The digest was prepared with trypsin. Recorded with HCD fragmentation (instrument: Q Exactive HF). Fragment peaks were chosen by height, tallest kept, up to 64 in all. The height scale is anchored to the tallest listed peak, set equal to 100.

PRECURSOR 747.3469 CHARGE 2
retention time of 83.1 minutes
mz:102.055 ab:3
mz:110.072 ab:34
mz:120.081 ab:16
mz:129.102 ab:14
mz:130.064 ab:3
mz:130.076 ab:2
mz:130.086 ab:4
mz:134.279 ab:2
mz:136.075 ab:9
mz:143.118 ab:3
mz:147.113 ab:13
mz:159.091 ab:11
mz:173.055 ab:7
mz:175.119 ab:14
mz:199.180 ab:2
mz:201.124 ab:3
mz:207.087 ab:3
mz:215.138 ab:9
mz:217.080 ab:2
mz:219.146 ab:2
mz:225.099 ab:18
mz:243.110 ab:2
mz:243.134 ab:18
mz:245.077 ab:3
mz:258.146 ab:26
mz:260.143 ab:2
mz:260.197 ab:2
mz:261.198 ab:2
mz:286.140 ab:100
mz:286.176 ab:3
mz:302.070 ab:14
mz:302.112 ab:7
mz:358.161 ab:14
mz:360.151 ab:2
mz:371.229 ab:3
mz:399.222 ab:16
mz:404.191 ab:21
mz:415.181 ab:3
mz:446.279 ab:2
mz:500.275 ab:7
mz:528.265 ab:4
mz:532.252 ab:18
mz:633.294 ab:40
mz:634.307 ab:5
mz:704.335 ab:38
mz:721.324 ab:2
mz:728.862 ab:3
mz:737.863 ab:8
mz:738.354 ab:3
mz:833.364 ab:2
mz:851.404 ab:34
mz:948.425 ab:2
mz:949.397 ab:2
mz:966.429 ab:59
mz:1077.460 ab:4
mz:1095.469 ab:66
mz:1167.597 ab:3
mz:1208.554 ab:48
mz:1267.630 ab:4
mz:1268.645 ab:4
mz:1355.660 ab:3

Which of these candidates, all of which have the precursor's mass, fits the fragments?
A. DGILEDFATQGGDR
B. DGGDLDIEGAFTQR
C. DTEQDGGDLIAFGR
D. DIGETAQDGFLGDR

A fits best. Matched b and y ions by option: 13 for A, 2 for B, 2 for C and 5 for D.

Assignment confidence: very high, 99%
Annotation:
286.140 → b3
1095.469 → y10
966.429 → y9
1208.554 → y11
633.294 → y6
704.335 → y7
851.404 → y8
258.146 → a3
404.191 → y4
243.134 → int LE
532.252 → y5
120.081 → Imm-F
399.222 → b4
175.119 → y1
358.161 → int LED
215.138 → int LE-CO
500.275 → a5
173.055 → b2
1077.460 → y10-H2O
528.265 → b5
245.077 → int ED
102.055 → Imm-E
371.229 → a4
948.425 → y9-H2O
949.397 → y9-NH3
217.080 → int ED-CO
243.110 → int QGG